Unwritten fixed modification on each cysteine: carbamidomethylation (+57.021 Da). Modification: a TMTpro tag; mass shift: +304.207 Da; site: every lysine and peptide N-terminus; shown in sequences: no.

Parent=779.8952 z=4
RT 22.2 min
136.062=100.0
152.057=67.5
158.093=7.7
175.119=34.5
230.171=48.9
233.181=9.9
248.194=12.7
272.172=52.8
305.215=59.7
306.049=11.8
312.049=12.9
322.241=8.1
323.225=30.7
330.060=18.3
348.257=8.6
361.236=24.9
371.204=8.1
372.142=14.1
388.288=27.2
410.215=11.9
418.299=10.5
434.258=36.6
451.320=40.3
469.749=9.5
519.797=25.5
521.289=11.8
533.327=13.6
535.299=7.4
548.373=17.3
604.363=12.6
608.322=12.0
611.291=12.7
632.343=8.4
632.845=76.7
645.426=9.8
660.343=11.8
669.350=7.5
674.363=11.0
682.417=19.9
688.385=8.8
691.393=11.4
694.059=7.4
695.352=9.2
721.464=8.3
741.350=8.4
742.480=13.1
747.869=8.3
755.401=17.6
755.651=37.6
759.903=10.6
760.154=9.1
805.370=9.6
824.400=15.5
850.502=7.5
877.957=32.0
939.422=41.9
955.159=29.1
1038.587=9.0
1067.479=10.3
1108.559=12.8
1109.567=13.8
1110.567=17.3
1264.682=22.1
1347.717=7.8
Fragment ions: 305.215 = tag ion, 361.236 = y3^2, 434.258 = b1, 451.320 = y1, 519.797 = y6^2, 521.289 = b2, 608.322 = b3, 632.845 = y8^2, 674.363 = y9-H3PO4^2, 695.352 = b4, 721.464 = y3, 755.401 = p-H3PO4^4, 755.651 = p-H3PO4^4 13C, 824.400 = b5, 850.502 = y4, 877.957 = b11-H3PO4^2, 939.422 = b6, 1038.587 = y6, 1067.479 = b7, 1264.682 = y8, 1347.717 = y9-H3PO4
Rank 1: ESSSEDQTAKT[+79.9663]PESTENRK (confident)
Formula: C107[13C]21H214N29[15N]6O51P | Precursor error: +0.8 ppm | Explained intensity: 40% | Backbone bonds with an ion: 12 of 18

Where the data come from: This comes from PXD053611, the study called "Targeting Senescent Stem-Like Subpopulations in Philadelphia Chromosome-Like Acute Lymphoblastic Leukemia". Sample: Mus musculus. Sample conditions: run type: fraction series; material: leukemia cells from xenograft; health: CRLF2-rearranged Ph-like B-cell acute lymphoblastic leukemia; treatment: ruxolitinib in vivo; extract: TiO2 phosphopeptide enrichment; mixed channels: ruxolitinib 0, 3, 7, 28, 56 days in two xenograft models; fraction: 11. The digest was prepared with trypsin. MS2 spectra: HCD, acquired on Q Exactive HF.